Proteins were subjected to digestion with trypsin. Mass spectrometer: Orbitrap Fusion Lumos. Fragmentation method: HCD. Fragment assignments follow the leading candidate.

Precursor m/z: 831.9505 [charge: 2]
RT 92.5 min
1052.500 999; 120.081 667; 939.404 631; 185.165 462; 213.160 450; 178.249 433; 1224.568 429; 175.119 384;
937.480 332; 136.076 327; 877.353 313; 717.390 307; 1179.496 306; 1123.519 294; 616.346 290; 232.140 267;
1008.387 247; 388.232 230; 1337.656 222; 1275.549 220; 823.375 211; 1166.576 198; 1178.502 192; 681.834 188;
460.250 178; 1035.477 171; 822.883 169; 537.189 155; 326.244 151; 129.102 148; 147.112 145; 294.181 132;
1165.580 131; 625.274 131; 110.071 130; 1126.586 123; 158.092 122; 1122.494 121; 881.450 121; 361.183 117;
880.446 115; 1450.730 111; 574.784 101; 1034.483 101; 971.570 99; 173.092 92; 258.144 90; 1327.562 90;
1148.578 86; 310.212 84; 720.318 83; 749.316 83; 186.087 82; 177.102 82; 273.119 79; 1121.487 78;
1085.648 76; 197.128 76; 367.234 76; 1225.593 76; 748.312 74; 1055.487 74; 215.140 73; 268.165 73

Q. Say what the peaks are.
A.
175.12 y1 +R
625.27 y5
939.40 y8 +GQE
1052.50 y9 +L
1123.52 y10 +A
1224.57 y11 +T
1337.66 y12 +L
1450.73 y13 +I
213.16 b2 +IV
326.24 b3 +I
158.09 y1-NH3
1034.48 y9-H2O
185.17 a2

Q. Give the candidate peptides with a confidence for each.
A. {"IVILTALGQESMTMR": "99%"}
Probable co-eluting peptide: TAMSHGYEMIGFLDGYTGVVEGR (3+), giving b2 173.09, y2 232.14, y3 361.18, y4 460.25, y6 616.35, y7 717.39, b7 748.31, b8 877.35, y8 880.45, y9 937.48, b9 1008.39, y11 1165.58, b11 1178.50